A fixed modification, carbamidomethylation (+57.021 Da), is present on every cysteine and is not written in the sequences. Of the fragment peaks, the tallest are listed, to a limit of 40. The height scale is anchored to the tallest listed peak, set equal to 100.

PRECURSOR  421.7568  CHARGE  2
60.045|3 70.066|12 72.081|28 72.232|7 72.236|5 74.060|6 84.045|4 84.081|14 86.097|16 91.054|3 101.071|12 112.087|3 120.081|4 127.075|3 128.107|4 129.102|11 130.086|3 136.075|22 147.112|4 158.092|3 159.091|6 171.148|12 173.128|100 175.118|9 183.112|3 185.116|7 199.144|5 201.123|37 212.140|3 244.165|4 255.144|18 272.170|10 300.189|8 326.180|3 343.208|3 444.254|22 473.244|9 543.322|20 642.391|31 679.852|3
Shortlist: {"TVVVTAPR": "very strong, 99%"}
Modified residues: none
Theoretical neutral mass: 841.5022 Da
Matched intensity: 70%
Protein match: Metallo-beta-lactamase domain-containing protein (NITMOv2_4524, A0A0K2GIW5)
Position in protein: 169-176
Protein's organism: Nitrospira moscoviensis
Measured neutral mass: 841.499 Da
Residues whose order the peaks leave open: T1-V2
Annotation:
70.066,imm(P)
72.081,imm(V)
74.060,a1
112.087,imm(R-NH3)
158.092,y1-NH3
171.148,internal-VV-CO
173.128,a2
175.118,y1
183.112,b2-H2O
199.144,internal-VV
201.123,b2
255.144,y2-NH3
272.170,y2
300.189,b3
326.180,y3-NH3
343.208,y3
444.254,y4
543.322,y5
642.391,y6

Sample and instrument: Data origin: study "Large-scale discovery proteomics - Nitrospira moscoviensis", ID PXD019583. In terms of species, the sample is from Nitrospira moscoviensis. Sample conditions: run type: fraction series; strain: M-1; genome: NZ_CP011801.1; material: cells; medium: NOB mineral salts medium with nitrite; setting: membrane bioreactor, steady state; extract: soluble protein fraction, high pH reversed-phase fractionated; fraction: high pH fraction 8. Digestion was done with trypsin. Acquisition was done on Q Exactive.